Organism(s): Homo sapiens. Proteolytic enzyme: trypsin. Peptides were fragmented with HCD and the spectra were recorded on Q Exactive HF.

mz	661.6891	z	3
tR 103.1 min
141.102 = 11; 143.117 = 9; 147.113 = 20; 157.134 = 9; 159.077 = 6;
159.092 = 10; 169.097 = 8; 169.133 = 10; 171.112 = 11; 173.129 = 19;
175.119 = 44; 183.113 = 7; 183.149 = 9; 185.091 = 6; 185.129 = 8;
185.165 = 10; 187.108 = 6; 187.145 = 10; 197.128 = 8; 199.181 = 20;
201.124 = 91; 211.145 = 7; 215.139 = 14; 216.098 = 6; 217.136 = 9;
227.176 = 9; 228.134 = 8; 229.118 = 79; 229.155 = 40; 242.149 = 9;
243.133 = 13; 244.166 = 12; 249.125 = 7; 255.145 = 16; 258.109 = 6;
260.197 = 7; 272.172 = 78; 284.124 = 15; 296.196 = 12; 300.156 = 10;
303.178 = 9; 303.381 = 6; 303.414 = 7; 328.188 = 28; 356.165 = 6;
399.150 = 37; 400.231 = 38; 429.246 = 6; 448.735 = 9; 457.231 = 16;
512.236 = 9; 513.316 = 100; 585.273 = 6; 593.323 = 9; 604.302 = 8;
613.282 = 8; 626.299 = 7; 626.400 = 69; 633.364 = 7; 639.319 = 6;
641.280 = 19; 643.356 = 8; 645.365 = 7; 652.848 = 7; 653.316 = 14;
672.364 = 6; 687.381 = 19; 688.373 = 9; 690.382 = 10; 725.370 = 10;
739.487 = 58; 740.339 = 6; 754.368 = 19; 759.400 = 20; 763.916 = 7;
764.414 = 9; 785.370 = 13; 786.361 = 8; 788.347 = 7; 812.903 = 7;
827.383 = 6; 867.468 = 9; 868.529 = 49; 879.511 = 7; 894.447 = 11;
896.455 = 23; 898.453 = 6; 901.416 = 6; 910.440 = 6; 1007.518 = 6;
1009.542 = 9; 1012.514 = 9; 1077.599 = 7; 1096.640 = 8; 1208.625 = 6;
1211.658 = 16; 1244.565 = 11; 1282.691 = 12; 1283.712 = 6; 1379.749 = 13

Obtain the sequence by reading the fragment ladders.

The precursor at m/z 661.6891, charge 3+, has a neutral mass of 1982.045 Da.

y ions in order from the C-terminus, measured from water plus a proton (19.018):
y1 175.119: +156.101 = R
y2 272.172: +97.053 = P
y3 400.231: +128.059 = Q
y4 513.316: +113.085 = L/I
y5 626.400: +113.084 = L/I
y6 739.487: +113.087 = L/I
y7 868.529: +129.042 = E
y9 1096.640: +228.111 = a mass that would fit D + L/I, or E + V, or M + P
y10 1211.658: +115.018 = D
y12 1379.749: +168.091 = a mass that would fit A + P
Taking the last y ion from MH+ leaves 603.30 = a gap, not read here

Reading from the N-terminal end, the b series starts at a proton (1.007):
b2 229.118: +228.111 = a mass that would fit D + L/I, or E + V, or M + P
b3 328.188: +99.070 = V
b4 457.231: +129.043 = E
b5 604.302: +147.071 = F
b 1244.565: +640.263 = a gap, not read here

The steps fix [228.111 Da]VEF[168.091 Da]D[228.111 Da]ELLLQPR, where a mass stands for residues that they leave open. Each L may be isoleucine.

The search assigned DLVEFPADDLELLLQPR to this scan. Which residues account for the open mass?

DL accounts for the 228.111 gap (calc. 228.111).
PA accounts for the 168.091 gap (calc. 168.090).
DL accounts for the 228.111 gap (calc. 228.111).
The peptide's calculated mass is 1982.036 Da.

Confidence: confident
Fragment annotation: y4 513.316; a2 201.124; b2 229.118; y2 272.172; y5 626.400; y6 739.487; y7 868.529; y1 175.119; y3 400.231; internal PADD 399.150; b3 328.188; internal LL-CO 199.181; internal PADDLE 641.280; b4 457.231; y2-NH3 255.145; y10 1211.658; internal PAD 284.124; internal LE-CO 215.139; y12 1379.749; internal LE 243.133; internal PA-CO 141.102; b11 1244.565; y12²⁺ 690.382; internal LL 227.176; internal PADDL 512.236; internal LQ 242.149; y13²⁺ M+1 764.414; y9 1096.640; b5 604.302; internal PA 169.097; y13²⁺ 763.916